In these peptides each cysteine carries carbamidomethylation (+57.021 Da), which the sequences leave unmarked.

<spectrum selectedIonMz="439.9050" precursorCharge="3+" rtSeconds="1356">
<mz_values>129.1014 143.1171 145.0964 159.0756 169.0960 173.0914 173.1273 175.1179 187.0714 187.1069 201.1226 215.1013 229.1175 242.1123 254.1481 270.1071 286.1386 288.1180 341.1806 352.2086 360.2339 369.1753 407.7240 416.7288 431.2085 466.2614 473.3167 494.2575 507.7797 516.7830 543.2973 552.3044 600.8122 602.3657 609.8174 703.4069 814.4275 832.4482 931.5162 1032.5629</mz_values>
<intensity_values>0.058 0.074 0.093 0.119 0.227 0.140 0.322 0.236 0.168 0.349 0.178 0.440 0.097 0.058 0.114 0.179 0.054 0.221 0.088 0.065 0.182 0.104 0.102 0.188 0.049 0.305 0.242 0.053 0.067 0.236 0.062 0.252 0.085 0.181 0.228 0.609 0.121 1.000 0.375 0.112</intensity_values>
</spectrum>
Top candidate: VDATVETELGKR
Confidence: firm, 99%
Mods: none | Molecular formula: C55H96N16O21 | Theoretical neutral mass: 1316.6936 Da | Error: -0.3 ppm | Intensity explained: 88% | Bond coverage: 9 of 11 | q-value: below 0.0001 | Source protein: Probable protein disulfide-isomerase A4 (C14B9.2, P34329) | Position in protein: 89-100 | Protein's organism: Caenorhabditis elegans | Observed mass: 1316.693 Da | Stretches of unproven order: T7-E8, G10-K11
Peak labels:
y1: 175.1179
y3: 360.2339
y4: 473.3167
y6: 703.4069
y6(2+): 352.2086
y7: 832.4482
y7(2+): 416.7288
y8: 931.5162
y8(2+): 466.2614
y9: 1032.5629
y9(2+): 516.7830
y10(2+): 552.3044
y11(2+): 609.8174
b2: 215.1013
b3: 286.1386
y7-H2O(2+): 407.7240
y9-H2O(2+): 507.7797
y10-H2O(2+): 543.2973
y11-H2O(2+): 600.8122
b4-H2O: 369.1753
a2: 187.1069
int AT-CO: 145.0964
int DA-CO: 159.0756
int AT: 173.0914
int TV-CO: 173.1273
int DA: 187.0714
int TV: 201.1226
int VE: 229.1175
int DAT-H2O: 270.1071
int DAT: 288.1180
int TVET: 431.2085

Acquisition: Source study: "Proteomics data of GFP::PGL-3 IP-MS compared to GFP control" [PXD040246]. Sample species: Caenorhabditis elegans. Experimental condition: material: embryos; treatment: heat stress (26 °C); extract: GFP-Trap immunoprecipitation. Proteins were subjected to digestion with trypsin. Measured on Orbitrap Exploris 480 (HCD).